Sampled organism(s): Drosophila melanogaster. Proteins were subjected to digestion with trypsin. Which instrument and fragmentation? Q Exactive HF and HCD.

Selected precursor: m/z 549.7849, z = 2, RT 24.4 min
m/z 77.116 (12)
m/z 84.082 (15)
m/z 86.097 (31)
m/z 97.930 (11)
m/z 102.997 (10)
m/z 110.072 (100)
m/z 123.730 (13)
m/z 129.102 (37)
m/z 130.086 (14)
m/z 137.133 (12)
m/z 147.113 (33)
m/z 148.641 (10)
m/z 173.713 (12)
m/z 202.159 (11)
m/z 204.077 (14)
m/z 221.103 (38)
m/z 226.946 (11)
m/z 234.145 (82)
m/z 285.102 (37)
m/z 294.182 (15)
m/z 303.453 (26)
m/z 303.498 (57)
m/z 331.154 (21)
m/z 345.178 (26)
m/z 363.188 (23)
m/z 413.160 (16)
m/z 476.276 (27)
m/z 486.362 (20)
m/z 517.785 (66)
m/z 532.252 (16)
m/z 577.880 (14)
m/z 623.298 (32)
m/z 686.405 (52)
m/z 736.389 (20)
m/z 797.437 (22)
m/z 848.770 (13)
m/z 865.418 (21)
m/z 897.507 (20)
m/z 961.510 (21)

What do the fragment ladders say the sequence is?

The uncharged mass of the precursor at m/z 549.7849 (2+) is 1097.555 Da.

y series, read from the C-terminus, starting from water plus a proton (19.018):
y1 147.113: +128.095 = K
y2 234.145: +87.032 = S
y3 363.188: +129.043 = E
y4 476.276: +113.088 = L/I
y6 686.405: +210.129 = a gap that may be L/I + P (this step gives no order)
y8 961.510: +275.105 = a gap that may be M(+15.99) + Q (this step gives no order)
Subtract the last y ion from the whole peptide (MH+): 137.05 = H

In the b series, reading runs from the N-terminus and begins at a proton (1.007):
b2 285.102: +284.095 = a gap that may be H + M(+15.99) (this step gives no order)
b3 413.160: +128.058 = Q
b5 623.298: +210.138 = a gap that may be L/I + P (this step gives no order)
b6 736.389: +113.091 = L/I
b7 865.418: +129.029 = E
Step from the final b ion to the whole peptide (MH+ - H2O): 215.13 = a gap that may be K + S (this step gives no order)

Between the cleavages of b 285.102 and y 961.510, by the precursor mass: 147.04 = M(+15.99)

From these steps alone: HM[Oxidation]Q{210.138}LESK. Any L could be I.

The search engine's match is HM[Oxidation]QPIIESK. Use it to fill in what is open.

The gap of 210.138 is PI, calculated 210.137.
Peptide mass: 1097.554 Da (calculated).

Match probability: 99%
Ions assigned: Imm-H at 110.07; y2 at 234.15; p-64^2+ at 517.79; y6 at 686.41; b2-64 at 221.10; y1-18 at 129.10; b2 at 285.10; y1 at 147.11; b5 at 623.30; Imm-L/I at 86.10; y4 at 476.28; y3-18 at 345.18; y3 at 363.19; y7-17 at 797.44; y8 at 961.51; b7 at 865.42; b6 at 736.39; y8-64 at 897.51; b3 at 413.16; Imm-K-17 at 84.08; y1-17 at 130.09